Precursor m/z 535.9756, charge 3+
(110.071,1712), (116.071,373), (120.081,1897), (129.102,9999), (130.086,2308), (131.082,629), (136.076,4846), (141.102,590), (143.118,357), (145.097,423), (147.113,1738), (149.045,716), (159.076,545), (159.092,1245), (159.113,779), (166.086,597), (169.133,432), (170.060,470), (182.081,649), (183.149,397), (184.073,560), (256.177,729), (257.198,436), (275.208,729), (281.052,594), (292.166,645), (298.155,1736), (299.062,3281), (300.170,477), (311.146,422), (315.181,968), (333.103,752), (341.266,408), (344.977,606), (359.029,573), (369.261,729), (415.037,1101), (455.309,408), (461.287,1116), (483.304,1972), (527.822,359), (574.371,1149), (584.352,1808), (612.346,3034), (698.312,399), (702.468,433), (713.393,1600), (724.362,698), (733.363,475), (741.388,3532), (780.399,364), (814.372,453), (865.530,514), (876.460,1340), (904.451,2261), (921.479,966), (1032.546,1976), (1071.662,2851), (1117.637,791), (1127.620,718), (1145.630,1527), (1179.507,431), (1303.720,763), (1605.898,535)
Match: RVINEEYKIWKK (0.99)
Chemical formula: C75H120N20O19
Monoisotopic mass: 1604.9039 Da
Precursor mass error: +0.7 ppm
Backbone bonds with an ion: 10 of 11
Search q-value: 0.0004
Fragment assignments: b2-NH3(2+) = 120.08, y1-H2O = 129.10, y1-NH3 = 130.09, Imm-Y = 136.08, y1 = 147.11, Imm-W = 159.09, b2 = 256.18, y2-H2O = 257.20, y2 = 275.21, YK internal = 292.17, IW internal = 300.17, WK internal = 315.18, a3 = 341.27, b3 = 369.26, a4 = 455.31, y3 = 461.29, b4 = 483.30, y4 = 574.37, a5 = 584.35, b5 = 612.35, y5 = 702.47, a6 = 713.39, b6-NH3 = 724.36, b6 = 741.39, y6 = 865.53, a7 = 876.46, b7 = 904.45, b8 = 1032.55, a9 = 1117.64, b9-H2O = 1127.62, b9 = 1145.63

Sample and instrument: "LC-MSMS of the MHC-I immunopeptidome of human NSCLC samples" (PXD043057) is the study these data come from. The sample was prepared from Homo sapiens. Conditions of this sample: material: lung tumor tissue; clinical group: non-small cell lung carcinoma; extract: MHC class I immunoprecipitation (W6/32), eluted peptides. Enzyme: none (no digestion step). Spectra from orbitrap.